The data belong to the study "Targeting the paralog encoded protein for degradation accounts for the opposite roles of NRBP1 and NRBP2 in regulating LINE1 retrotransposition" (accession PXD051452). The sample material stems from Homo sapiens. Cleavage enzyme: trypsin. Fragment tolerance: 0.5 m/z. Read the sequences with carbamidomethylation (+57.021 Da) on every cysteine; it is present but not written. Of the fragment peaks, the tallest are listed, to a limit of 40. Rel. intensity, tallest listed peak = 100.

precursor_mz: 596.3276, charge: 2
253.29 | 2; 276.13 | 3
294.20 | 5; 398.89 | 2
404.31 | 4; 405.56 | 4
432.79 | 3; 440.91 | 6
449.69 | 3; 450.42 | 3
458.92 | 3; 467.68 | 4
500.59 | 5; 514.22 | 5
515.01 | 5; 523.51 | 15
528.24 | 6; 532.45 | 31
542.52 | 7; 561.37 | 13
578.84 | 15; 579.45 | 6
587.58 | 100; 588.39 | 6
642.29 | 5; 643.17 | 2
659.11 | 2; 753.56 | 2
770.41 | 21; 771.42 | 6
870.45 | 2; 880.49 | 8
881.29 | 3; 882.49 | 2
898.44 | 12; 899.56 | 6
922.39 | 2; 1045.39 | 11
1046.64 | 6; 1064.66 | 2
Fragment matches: y2 +FK 294.20; y7 922.39; b4 528.24; b5 +N 642.29; b6 +K 770.41; b7 +Q 898.44; b8 +F 1045.39; b8^2 523.51; y2-H2O 276.13; b2-NH3 253.29; b7-H2O 880.49; a7 870.45; precursor-H2O^2 587.58; b5 isotope 643.17; b6 isotope 771.42; b7-H2O isotope 881.29; b7 isotope 899.56
Leading candidate: LREENKQFK
Confidence: confident
Not ruled out: none in contention
Formula: C52H86N16O16
Monoisotopic mass: 1190.6408 Da
Error: -0.1 ppm
Explained intensity: 60%
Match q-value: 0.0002
Order not fixed by the main ion series: L1-R2